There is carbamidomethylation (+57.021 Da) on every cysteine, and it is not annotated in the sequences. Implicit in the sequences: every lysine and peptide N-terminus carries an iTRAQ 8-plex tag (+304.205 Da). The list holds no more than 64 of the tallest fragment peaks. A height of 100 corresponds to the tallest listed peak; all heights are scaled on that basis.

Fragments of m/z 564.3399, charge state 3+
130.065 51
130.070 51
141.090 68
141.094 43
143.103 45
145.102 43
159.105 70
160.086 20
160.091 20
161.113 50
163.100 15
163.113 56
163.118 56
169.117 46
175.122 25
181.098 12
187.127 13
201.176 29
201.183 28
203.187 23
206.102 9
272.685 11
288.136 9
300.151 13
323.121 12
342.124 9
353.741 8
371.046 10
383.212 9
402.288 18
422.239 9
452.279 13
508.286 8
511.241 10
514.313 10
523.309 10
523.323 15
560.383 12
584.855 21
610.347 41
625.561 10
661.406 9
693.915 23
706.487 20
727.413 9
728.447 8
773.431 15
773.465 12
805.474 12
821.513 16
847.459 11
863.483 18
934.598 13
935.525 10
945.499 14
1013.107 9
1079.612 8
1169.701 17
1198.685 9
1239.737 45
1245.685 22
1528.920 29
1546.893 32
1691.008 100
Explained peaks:
175.122  y1 +R
706.487  y3 +KV
353.741  y3++
821.513  y4 +D
934.598  y5 +I
584.855  y7++ +SF
1239.737  y8 +A
452.279  b1 +F
523.323  b2 +A
610.347  b3 +S
1691.008  parent
Ranked matches:
#1 FASFIDKVR | high
Mods: only the fixed ones | Calculated mass: 1690.0027 Da | Error: -2.9 ppm | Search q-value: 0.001 | Observed mass: 1689.998 Da

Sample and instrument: The sample is from Mus musculus. Conditions of this sample: genotype: wild type; material: skeletal muscle; extract: bead-bound proteins from SOD1 pull-down. Enzymatic digestion was performed using trypsin. Run on 5800 TOF/TOF.